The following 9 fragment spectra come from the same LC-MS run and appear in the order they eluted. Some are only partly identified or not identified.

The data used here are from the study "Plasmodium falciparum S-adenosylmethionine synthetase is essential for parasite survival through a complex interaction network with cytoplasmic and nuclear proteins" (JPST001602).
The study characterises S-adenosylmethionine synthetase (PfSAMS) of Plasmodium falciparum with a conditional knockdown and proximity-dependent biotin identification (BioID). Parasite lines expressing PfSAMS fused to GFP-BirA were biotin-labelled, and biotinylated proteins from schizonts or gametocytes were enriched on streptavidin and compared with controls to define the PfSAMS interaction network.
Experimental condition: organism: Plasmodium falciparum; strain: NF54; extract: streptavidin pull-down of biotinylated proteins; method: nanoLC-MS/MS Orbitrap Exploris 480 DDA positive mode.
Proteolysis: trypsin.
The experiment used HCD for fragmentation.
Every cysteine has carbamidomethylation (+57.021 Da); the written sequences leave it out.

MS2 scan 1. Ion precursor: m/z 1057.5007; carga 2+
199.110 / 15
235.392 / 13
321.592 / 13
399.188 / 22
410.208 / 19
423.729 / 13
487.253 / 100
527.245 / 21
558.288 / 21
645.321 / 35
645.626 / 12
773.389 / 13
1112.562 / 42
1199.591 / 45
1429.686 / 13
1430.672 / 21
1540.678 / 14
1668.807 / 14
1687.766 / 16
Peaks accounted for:
  199.110 internal PT
  399.188 internal PTAE
  410.208 b5-H2O
  487.253 y4
  527.245 internal PTAEQ
  558.288 y5
  645.321 y6
  773.389 y7
  1112.562 y10
  1199.591 y11
  1429.686 y13
Possible sequences:
  SAPTAEQTESPELQSAPENK (fairly confident)
Elemental formula: C87H140N24O37
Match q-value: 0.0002
Cleavage: one end was not made by the enzyme

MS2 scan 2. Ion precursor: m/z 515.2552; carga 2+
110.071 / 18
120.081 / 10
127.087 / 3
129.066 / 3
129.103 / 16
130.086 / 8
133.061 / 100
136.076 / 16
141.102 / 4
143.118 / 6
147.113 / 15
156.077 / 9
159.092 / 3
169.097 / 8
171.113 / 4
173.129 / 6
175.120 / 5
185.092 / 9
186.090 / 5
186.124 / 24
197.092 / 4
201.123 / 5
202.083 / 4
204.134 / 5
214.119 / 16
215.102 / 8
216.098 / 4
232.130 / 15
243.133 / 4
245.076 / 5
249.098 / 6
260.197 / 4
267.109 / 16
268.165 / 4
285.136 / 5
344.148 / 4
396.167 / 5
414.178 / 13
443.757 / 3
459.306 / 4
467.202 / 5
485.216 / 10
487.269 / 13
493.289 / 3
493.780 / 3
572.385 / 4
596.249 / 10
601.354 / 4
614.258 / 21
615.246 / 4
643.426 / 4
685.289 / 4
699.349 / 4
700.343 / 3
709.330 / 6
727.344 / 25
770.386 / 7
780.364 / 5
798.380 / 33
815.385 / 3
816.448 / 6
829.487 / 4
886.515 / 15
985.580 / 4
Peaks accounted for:
  110.071 H immonium
  120.081 F immonium
  133.061 y1
  143.118 internal AV-CO
  171.113 internal AV
  214.119 y2-H2O
  215.102 y2-NH3
  232.130 y2
  243.133 internal EL
  249.098 b2-H2O
  267.109 b2
  285.136 internal HF
  396.167 b3-H2O
  414.178 b3
  467.202 b4-H2O
  485.216 b4
  596.249 b5-H2O
  614.258 b5
  699.349 a6
  709.330 b6-H2O
  727.344 b6
  770.386 a7
  780.364 b7-H2O
  798.380 b7
Possible sequences:
  EHFAELAVN (confident)
Elemental formula: C46H68N12O15
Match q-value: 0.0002
Cleavage: one end was not made by the enzyme

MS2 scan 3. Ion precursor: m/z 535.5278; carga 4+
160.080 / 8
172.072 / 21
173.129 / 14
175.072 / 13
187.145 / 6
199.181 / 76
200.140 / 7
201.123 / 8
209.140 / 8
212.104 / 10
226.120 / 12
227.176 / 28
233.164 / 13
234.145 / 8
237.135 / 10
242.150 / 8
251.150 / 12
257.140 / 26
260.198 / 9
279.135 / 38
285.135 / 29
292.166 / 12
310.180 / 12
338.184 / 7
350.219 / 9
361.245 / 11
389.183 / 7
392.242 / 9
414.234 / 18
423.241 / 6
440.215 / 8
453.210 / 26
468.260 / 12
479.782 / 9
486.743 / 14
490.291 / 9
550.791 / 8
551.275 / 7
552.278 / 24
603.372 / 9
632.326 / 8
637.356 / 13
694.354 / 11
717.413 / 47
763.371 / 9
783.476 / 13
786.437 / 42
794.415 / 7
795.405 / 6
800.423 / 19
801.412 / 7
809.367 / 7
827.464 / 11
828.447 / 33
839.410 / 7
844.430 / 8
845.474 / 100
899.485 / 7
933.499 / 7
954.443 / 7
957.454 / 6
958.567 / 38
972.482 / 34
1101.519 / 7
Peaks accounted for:
  175.072 a2
  279.135 y2
  453.210 b4
  486.743 y8²⁺
  550.791 y9²⁺
  552.278 b5
  632.326 y10²⁺
  763.371 b7
  794.415 y13²⁺
  972.482 y8
Possible sequences:
  DSIHVPNIYKPQNKPEPY (fairly confident)
Elemental formula: C98H147N25O29
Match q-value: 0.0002
Cleavage: one end was not made by the enzyme

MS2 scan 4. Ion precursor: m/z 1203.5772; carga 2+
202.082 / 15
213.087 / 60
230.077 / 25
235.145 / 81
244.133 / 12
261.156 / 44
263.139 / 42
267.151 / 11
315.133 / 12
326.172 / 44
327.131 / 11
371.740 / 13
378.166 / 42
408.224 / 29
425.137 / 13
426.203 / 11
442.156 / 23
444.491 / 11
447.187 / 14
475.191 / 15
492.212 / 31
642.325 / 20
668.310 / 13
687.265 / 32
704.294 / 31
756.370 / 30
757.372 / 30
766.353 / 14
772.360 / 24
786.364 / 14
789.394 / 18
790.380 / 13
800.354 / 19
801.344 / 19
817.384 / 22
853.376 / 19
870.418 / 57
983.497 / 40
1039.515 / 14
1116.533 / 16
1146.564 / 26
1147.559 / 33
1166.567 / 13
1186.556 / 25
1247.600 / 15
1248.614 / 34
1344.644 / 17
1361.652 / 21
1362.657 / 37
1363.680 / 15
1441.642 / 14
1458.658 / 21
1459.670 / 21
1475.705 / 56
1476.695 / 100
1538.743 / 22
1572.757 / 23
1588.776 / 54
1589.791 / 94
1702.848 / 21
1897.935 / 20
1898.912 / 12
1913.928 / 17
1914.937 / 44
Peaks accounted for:
  202.082 internal NS
  213.087 internal PD
  230.077 internal DN
  235.145 a2
  244.133 y2-NH3
  261.156 y2
  263.139 b2
  326.172 internal PDI
  327.131 internal DNP
  378.166 b3
  408.224 y3
  442.156 internal DNPD
  475.191 b4-NH3
  492.212 b4
  642.325 y5
  687.265 b6-NH3
  704.294 b6
  756.370 y6
  757.372 y6 13C
  800.354 b7-NH3
  817.384 b7
  853.376 y7-NH3
  870.418 y7
  983.497 y8
  1146.564 y9
  1147.559 y9 13C
  1247.600 y10
  1344.644 y11-NH3
  1361.652 y11
  1362.657 y11 13C
  1458.658 y12-NH3
  1459.670 y12-NH3 13C
  1475.705 y12
  1588.776 y13
  1589.791 y13 13C
  1913.928 y16
  1914.937 y16 13C
Possible sequences:
  YVDNPDIINNTYLNNSFFNK via the M+1 peak (confident)
Elemental formula: C109H157N27O35
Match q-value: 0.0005

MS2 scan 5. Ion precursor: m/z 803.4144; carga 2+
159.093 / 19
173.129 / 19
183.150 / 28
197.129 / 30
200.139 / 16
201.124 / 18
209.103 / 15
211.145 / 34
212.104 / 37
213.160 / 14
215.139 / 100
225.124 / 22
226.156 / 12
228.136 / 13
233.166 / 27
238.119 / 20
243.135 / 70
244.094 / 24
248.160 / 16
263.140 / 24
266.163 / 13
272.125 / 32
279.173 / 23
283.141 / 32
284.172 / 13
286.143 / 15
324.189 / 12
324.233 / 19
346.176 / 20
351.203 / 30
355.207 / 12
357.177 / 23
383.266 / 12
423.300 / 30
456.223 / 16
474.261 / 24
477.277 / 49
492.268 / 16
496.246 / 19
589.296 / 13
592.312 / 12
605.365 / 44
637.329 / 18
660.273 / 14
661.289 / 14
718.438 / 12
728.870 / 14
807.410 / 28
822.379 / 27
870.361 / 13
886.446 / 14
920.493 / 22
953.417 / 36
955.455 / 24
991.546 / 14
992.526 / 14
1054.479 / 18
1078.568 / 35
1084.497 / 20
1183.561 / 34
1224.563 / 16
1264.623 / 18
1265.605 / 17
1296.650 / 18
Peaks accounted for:
  215.139 a2
  225.124 b2-H2O
  243.135 b2
  272.125 internal VGD
  279.173 y2
  324.189 b3-H2O
  346.176 internal PTF
  357.177 internal NEL
  477.277 y4
  496.246 b5-H2O
  605.365 y5
  718.438 y6
  728.870 b13-H2O²⁺
  870.361 b8-H2O
  1264.623 y11
Possible sequences:
  ELVGDMNELKPTFL (fairly confident)
Elemental formula: C72H116N16O23S
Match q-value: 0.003
Cleavage: one end was not made by the enzyme

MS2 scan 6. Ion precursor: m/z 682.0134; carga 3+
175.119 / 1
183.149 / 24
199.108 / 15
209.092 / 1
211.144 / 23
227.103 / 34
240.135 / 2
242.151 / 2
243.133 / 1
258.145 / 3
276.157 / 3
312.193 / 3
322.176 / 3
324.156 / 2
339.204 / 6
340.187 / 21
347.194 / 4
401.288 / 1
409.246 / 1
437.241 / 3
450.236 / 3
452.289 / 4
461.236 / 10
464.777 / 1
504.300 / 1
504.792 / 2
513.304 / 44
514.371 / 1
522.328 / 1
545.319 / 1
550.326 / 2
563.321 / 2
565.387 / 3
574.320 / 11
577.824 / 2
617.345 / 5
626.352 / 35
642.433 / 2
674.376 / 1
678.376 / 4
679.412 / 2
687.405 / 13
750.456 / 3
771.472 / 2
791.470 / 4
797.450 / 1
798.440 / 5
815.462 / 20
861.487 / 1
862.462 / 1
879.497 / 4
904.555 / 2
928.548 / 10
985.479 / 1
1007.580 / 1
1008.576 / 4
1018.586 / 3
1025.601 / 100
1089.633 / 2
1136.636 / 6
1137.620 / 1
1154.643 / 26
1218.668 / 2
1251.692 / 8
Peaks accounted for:
  175.119 y1
  240.135 b3-H2O
  258.145 b3
  401.288 y3
  514.371 y4
  642.433 y5
  771.472 y6
  985.479 y17-NH3²⁺
Possible sequences:
  GTVSTGYTDYDLEQIILR (leaning)

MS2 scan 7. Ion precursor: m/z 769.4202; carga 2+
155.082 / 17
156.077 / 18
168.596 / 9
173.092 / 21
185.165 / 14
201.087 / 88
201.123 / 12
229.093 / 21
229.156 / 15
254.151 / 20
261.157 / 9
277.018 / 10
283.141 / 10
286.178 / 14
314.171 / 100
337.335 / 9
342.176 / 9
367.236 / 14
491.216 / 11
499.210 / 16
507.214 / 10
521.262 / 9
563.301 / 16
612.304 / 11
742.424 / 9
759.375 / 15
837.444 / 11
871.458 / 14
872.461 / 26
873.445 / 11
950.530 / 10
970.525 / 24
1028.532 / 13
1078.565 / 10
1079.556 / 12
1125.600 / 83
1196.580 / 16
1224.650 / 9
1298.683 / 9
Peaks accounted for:
  155.082 internal PG
  156.077 y1
  173.092 a2
  201.087 b2
  254.151 internal VPG
  286.178 a3
  314.171 b3
  367.236 internal IVPG
  499.210 y4
  563.301 y10²⁺
  612.304 y5
  759.375 y6
  872.461 y7
  1028.532 y9
  1125.600 y10
  1224.650 y11
Possible sequences:
  AEIVPGVLFIDEVH (confident)
Elemental formula: C72H112N16O21
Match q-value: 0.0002
Cleavage: one end was not made by the enzyme

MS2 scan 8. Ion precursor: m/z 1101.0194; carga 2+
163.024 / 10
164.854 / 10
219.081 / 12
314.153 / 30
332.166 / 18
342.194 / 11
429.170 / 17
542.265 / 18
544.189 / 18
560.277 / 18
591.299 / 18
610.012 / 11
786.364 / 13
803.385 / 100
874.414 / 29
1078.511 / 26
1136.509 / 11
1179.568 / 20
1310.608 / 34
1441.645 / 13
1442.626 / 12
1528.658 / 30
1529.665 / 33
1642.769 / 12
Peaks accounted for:
  219.081 b2
  314.153 b3-H2O
  332.166 b3
  542.265 b5-H2O
  544.189 internal PDTDD
  560.277 b5
  591.299 y5
  786.364 y7-NH3
  803.385 y7
  874.414 y8
  1078.511 y10
  1179.568 y11
  1310.608 y12
  1441.645 y13
  1528.658 y14
  1529.665 y14 13C
Possible sequences:
  MSILDISMMTGFAPDTDDLK (confident)
Elemental formula: C94H153N21O33S3
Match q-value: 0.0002
Cleavage: one end was not made by the enzyme

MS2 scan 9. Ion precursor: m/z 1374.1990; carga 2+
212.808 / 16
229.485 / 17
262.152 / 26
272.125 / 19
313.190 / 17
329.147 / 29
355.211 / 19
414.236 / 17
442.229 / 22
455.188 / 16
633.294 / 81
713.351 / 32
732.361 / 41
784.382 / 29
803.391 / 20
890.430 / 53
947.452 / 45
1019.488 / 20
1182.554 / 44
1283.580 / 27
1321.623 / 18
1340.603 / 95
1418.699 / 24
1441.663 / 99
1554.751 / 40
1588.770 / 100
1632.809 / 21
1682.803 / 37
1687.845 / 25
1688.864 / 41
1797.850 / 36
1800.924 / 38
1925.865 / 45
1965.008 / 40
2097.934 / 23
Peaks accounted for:
  272.125 internal EAA
  313.190 b3
  329.147 internal QEA
  355.211 y3
  414.236 a4
  442.229 b4
  713.351 b7
  784.382 b8
  947.452 b9
  1418.699 y12
  1588.770 y14
  1687.845 y15
  1800.924 y16
Possible sequences:
  ALQEAAEAYLVGLFEDTNLCAIHAK (fairly confident)
Elemental formula: C122H191N31O39S
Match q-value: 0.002
Cleavage: one end was not made by the enzyme